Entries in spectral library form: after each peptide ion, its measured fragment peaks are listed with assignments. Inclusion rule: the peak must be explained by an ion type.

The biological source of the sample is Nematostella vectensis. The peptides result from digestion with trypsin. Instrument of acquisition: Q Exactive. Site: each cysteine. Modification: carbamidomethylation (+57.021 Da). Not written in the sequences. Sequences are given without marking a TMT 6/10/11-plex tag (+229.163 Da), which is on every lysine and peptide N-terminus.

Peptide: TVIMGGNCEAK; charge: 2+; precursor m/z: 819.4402
230.169 999 tag ion
303.222 82 a1
331.216 376 b1
376.274 293 y1
402.290 116 a2
430.285 380 b2
447.311 174 y2
543.369 243 b3
964.470 120 y7
1095.506 90 y8
Match probability: 0.99

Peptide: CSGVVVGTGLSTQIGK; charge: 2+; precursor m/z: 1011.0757
230.169 974 tag ion
362.204 159 a1
376.274 322 y1
390.199 379 b1
433.296 678 y2
477.231 142 b2
534.252 327 b3
546.379 291 y3
605.325 387 a4
633.320 841 b4
674.437 143 y4
704.394 99 a5
732.388 999 b5
775.483 155 y5
831.456 624 b6
862.515 241 y6
888.477 196 b7
989.523 148 b8
1032.623 277 y8
1046.547 136 b9
1133.668 137 y9
1159.631 148 b10
1190.690 645 y10
1289.756 373 y11
1388.826 257 y12
1475.763 150 b13
1588.850 110 b14
1631.943 97 y15
Match probability: 0.99